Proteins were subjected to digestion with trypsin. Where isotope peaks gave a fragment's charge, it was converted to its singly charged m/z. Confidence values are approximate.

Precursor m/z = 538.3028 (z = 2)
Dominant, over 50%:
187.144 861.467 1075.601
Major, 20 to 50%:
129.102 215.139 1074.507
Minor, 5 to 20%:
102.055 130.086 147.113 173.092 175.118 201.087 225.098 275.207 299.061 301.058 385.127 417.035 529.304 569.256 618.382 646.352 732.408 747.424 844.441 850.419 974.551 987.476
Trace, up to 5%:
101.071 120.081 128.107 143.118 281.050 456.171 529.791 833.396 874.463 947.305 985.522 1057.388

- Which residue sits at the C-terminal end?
  K = lysine.

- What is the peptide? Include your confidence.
  #1 TLNEETIKK [secure, 99%]

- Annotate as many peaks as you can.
  187.14 a2; 861.47 y7; 1075.60 parent; 215.14 b2; 129.10 y1-H2O; 147.11 y1; 747.42 y6; 974.55 y8; 844.44 y7-NH3; 130.09 y1-NH3; 618.38 y5; 275.21 y2; 569.26 b5-H2O; 102.06 E immonium; 529.79 parent-NH3^2